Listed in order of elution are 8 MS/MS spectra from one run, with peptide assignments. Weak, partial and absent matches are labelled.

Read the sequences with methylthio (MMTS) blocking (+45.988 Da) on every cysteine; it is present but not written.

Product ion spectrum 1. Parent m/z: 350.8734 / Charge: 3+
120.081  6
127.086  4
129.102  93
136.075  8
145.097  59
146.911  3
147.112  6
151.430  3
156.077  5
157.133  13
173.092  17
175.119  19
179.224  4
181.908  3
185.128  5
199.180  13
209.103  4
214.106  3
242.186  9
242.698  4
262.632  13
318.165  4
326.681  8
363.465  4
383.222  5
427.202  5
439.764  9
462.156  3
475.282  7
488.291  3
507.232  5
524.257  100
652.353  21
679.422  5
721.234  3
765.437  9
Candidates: {"TALLKPHDR": "99%"}
Ion assignments: 175.119: y1; 427.202: y3; 214.106: y3++; 524.257: y4; 262.632: y4++; 652.353: y5; 326.681: y5++; 765.437: y6; 383.222: y6++; 439.764: y7++; 475.282: y8++; 173.092: b2; 507.232: y4-NH3; 318.165: y5-NH3++; 145.097: a2; 157.133: internal AL-CO; 185.128: internal AL; 242.186: internal LK

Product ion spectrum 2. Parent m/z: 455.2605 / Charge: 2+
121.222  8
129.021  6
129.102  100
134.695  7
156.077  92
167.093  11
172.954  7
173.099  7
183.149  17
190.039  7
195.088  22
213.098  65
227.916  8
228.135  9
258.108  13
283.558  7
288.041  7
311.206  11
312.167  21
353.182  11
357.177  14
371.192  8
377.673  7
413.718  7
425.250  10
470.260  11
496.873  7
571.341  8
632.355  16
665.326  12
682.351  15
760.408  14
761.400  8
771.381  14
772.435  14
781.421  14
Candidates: {"KVQEIVGH": "99%"}
Ion assignments: 156.077: y1; 213.098: y2; 312.167: y3; 425.250: y4; 682.351: y6; 781.421: y7; 195.088: y2-H2O; 665.326: y6-NH3; 353.182: internal QEI-H2O; 357.177: internal VQE; 371.192: internal QEI; 470.260: internal VQEI

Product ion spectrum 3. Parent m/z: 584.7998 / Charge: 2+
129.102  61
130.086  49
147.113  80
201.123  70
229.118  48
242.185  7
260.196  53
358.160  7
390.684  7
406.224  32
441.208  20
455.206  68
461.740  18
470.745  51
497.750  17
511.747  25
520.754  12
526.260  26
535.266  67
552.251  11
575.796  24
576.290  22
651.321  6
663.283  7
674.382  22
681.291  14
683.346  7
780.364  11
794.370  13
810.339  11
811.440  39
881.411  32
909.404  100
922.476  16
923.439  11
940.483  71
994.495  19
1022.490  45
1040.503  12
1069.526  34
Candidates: {"VEEHREELK": "99%"}
Ion assignments: 147.113: y1; 260.196: y2; 674.382: y5; 811.440: y6; 406.224: y6++; 940.483: y7; 470.745: y7++; 1069.526: y8; 535.266: y8++; 229.118: b2; 358.160: b3; 651.321: b5; 780.364: b6; 390.684: b6++; 909.404: b7; 455.206: b7++; 1022.490: b8; 511.747: b8++; 129.102: y1-H2O; 130.086: y1-NH3; 242.185: y2-H2O; 922.476: y7-H2O; 461.740: y7-H2O++; 526.260: y8-H2O++; 201.123: a2; 881.411: a7; 994.495: a8; 575.796: precursor-H2O++; 576.290: precursor-NH3++; 552.251: internal EEHR

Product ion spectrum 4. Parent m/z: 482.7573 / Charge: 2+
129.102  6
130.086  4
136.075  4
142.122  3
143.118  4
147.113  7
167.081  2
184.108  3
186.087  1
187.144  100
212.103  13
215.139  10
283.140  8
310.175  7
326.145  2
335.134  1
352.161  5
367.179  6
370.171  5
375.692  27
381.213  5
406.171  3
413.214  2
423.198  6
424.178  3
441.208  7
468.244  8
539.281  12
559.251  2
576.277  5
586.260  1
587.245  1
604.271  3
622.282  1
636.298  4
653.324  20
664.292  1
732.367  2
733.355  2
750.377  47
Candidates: {"TLPNASAYK": "99%"}
Ion assignments: 147.113: y1; 310.175: y2; 381.213: y3; 468.244: y4; 539.281: y5; 653.324: y6; 750.377: y7; 375.692: y7++; 215.139: b2; 129.102: y1-H2O; 130.086: y1-NH3; 636.298: y6-NH3; 732.367: y7-H2O; 733.355: y7-NH3; 367.179: y7-NH3++; 187.144: a2; 184.108: internal PN-CO; 186.087: internal NA; 212.103: internal PN; 283.140: internal PNA; 370.171: internal PNAS; 441.208: internal PNASA; 604.271: internal PNASAY; 136.075: Imm-Y

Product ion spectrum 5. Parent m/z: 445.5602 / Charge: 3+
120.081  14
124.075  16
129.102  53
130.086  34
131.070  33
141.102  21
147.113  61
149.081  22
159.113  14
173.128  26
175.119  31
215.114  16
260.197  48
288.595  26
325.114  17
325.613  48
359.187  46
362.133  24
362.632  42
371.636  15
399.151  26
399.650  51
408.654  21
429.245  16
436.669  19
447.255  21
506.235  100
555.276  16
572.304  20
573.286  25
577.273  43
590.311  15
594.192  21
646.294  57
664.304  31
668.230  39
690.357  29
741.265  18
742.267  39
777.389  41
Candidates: {"RFSDASVQS(-h2o)DIK": "35%", "RFSDASVQSD(-h2o)IK": "25%", "RFSDAS(-h2o)VQSDIK": "25%"}
Positional isomers that this scan does not fully resolve.
Ion assignments (best match): 147.113: y1; 260.197: y2; 572.304: y5; 506.235: b4; 577.273: b5; 664.304: b6; 129.102: y1-H2O; 130.086: y1-NH3; 555.276: y5-NH3; 646.294: b6-H2O; 120.081: Imm-F

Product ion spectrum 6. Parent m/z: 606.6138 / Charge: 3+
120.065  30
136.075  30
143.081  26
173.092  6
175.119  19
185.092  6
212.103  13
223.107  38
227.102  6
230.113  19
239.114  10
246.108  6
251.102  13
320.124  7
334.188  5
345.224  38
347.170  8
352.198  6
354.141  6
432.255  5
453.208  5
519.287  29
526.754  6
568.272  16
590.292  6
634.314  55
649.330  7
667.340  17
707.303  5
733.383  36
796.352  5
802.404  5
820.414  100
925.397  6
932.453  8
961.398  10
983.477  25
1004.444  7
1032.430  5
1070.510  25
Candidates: {"LTHTDVPEEDRYGNAT": "90%"}
Ion assignments: 120.065: y1; 796.352: y7; 925.397: y8; 352.198: b3; 568.272: b5; 667.340: b6; 173.092: y2-H2O; 334.188: b3-H2O; 649.330: b6-H2O; 136.075: Imm-Y

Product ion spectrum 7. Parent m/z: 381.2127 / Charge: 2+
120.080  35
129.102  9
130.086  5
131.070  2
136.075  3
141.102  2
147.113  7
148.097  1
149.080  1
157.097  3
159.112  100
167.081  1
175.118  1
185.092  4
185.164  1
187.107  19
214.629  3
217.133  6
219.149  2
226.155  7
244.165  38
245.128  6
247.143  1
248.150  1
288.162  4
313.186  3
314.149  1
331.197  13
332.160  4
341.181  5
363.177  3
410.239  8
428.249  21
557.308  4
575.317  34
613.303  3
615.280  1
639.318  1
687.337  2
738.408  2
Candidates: {"SVFPSPK": "99%"}
Ion assignments: 147.113: y1; 244.165: y2; 331.197: y3; 428.249: y4; 214.629: y4++; 575.317: y5; 288.162: y5++; 187.107: b2; 129.102: y1-H2O; 130.086: y1-NH3; 226.155: y2-H2O; 313.186: y3-H2O; 410.239: y4-H2O; 557.308: y5-H2O; 159.112: a2; 157.097: internal PS-CO; 167.081: internal PS-H2O; 185.092: internal PS; 217.133: internal FP-CO; 219.149: internal VF-CO; 245.128: internal FP; 247.143: internal VF; 314.149: internal FPS-H2O; 332.160: internal FPS; 120.080: Imm-F

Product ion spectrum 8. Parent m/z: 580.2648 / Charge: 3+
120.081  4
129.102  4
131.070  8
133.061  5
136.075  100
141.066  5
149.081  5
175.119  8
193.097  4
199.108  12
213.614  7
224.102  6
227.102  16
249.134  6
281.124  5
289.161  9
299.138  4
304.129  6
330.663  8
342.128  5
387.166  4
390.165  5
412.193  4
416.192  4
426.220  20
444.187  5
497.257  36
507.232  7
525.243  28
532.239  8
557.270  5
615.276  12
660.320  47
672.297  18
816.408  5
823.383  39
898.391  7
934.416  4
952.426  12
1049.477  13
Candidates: {"GT(-h2o)TGYLDPEYYAHNR": "60%", "GTT(-h2o)GYLDPEYYAHNR": "30%"}
Positional isomers that this scan does not fully resolve.
Ion assignments (best match): 175.119: y1; 289.161: y2; 426.220: y3; 213.614: y3++; 497.257: y4; 249.134: y4++; 660.320: y5; 330.663: y5++; 823.383: y6; 412.193: y6++; 952.426: y7; 1049.477: y8; 525.243: y8++; 141.066: b2; 299.138: b4; 934.416: y7-H2O; 224.102: b3-H2O; 281.124: b4-H2O; 444.187: b5-H2O; 557.270: b6-H2O; 672.297: b7-H2O; 898.391: b9-H2O; 199.108: internal PE-CO; 227.102: internal PE; 342.128: internal DPE; 390.165: internal PEY; 136.075: Imm-Y

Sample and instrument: Organism of origin: Marchantia polymorpha. Cleavage enzyme: trypsin. The peptide ions were fragmented by HCD; the mass spectrometer was Orbitrap Exploris 480.